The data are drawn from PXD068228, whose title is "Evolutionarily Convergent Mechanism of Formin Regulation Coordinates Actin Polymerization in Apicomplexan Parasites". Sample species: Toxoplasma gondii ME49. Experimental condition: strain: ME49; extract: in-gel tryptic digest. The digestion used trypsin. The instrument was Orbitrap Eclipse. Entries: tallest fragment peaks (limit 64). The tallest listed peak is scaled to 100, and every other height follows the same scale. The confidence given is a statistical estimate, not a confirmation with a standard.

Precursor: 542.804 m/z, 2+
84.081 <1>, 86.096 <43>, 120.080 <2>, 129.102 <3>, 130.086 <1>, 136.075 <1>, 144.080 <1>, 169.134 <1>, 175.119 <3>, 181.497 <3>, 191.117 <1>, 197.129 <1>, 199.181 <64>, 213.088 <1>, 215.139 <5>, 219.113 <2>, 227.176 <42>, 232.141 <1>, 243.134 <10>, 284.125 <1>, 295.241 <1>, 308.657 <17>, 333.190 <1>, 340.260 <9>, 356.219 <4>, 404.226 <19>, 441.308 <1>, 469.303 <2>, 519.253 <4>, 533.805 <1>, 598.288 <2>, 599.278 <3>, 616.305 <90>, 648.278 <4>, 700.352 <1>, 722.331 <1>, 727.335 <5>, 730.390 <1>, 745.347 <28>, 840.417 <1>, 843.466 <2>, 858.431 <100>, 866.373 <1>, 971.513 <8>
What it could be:
1. IILEPDATGR, near certain
Modified residues: none | Calculated monoisotopic mass: 1083.5924 Da | Matched intensity: 93% | Cleavages seen: 9 of 9 | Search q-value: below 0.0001 | From protein: Strictosidine synthase subfamily protein (TGME49_289580, S8F003) | Species: Toxoplasma gondii | Measured neutral mass: 1083.593 Da
Fragment matches:
86.096  imm(L/I)
175.119  y1
199.181  a2
213.088  internal PD
215.139  internal LE-28
227.176  b2
232.141  y2
243.134  internal LE
284.125  internal PDA
308.657  y6^2+
333.190  y3
340.260  b3
356.219  internal ILE
404.226  y4
441.308  a4
469.303  b4
519.253  y5
599.278  y6-17
616.305  y6
727.335  y7-18
745.347  y7
840.417  y8-18
858.431  y8
971.513  y9